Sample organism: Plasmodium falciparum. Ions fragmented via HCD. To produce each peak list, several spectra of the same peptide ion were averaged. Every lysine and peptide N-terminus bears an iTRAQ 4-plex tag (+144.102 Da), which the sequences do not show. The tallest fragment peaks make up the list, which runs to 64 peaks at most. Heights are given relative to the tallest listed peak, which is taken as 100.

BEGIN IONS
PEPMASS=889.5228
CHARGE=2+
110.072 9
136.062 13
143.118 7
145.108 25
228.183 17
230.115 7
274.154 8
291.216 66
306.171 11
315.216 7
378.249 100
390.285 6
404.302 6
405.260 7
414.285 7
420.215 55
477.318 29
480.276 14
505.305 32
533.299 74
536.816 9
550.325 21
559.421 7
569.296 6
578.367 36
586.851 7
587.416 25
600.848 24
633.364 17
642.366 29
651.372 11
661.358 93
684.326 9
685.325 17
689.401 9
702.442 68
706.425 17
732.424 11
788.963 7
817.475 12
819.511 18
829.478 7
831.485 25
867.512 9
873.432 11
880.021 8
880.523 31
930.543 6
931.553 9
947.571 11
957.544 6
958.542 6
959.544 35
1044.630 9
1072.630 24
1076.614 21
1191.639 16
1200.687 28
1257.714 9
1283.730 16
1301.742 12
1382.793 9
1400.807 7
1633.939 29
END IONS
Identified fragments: {"291.216": "y1 +K", "378.249": "y2 +S", "477.318": "y3 +V", "578.367": "y4 +T", "706.425": "y5 +Q", "819.511": "y6 +L", "947.571": "y7 +Q", "1076.614": "y8 +E", "1191.639": "y9 +D", "732.424": "y10²⁺ +K", "788.963": "y11²⁺ +L", "315.216": "b2 +GL", "587.416": "b3 +K", "702.442": "b4 +D", "831.485": "b5 +E", "959.544": "b6 +Q", "480.276": "b6²⁺", "1072.630": "b7 +L", "536.816": "b7²⁺", "1200.687": "b8 +Q", "600.848": "b8²⁺", "1301.742": "b9 +T", "651.372": "b9²⁺", "1400.807": "b10 +V", "689.401": "y5-NH3", "930.543": "y7-NH3", "1283.730": "b9-H2O", "642.366": "b9-H2O²⁺", "1382.793": "b10-H2O", "559.421": "a3", "931.553": "a6", "1044.630": "a7", "880.523": "precursor-H2O²⁺", "230.115": "internal QT", "145.108": "whole tag"}
Assignment: GLKDEQLQTVSK
Match confidence: 99%
Close rivals: none in contention
Modifications: only the fixed ones; Matched intensity: 60%; Bond coverage: 11 of 11; Residues whose order the peaks leave open: none